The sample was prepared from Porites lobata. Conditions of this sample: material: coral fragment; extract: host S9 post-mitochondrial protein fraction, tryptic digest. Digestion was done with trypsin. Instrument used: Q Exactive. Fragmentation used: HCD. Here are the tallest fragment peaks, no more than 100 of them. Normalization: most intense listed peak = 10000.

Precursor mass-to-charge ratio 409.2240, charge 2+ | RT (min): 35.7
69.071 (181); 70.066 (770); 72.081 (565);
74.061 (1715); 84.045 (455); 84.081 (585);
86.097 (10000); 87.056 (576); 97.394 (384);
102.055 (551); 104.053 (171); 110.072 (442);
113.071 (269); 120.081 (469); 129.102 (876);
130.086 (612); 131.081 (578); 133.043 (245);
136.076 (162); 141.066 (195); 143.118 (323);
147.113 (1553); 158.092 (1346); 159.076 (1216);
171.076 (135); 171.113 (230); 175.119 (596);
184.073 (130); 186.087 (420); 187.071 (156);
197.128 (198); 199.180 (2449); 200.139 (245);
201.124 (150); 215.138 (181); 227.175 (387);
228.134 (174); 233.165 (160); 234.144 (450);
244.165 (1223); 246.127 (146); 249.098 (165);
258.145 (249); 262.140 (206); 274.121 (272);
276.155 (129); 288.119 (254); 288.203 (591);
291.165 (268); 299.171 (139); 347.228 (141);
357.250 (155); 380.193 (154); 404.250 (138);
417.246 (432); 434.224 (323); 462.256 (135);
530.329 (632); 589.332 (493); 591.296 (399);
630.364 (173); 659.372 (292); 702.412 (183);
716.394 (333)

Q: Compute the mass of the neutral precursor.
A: 816.433 Da, i.e. (m/z − 1.00728) × 2.

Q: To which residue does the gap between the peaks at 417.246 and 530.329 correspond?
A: Measured gap 113.083 versus residue mass 113.084: a match to leucine or isoleucine (L/I).

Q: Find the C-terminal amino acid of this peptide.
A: Arginine, R.

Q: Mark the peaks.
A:
* 175.119 = y1
* 288.203 = y2
* 417.246 = y3
* 530.329 = y4
* 659.372 = y5
* 716.394 = y6
* 159.076 = b2
* 288.119 = b3
* 158.092 = y1-17
* 141.066 = b2-18
* 74.061 = a1
* 131.081 = a2
* 187.071 = int(GE)
* 84.045 = imm E-18
* 86.097 = imm L/I
* 102.055 = imm E

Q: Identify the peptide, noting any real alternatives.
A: TGELELR (confident, 99%)

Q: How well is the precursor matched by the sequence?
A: The theoretical value, m/z 409.2243, yields a relative error of -0.8 ppm.

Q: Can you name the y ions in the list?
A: y1, y2, y3, y4, y5 and y6.

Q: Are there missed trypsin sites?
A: Zero missed sites.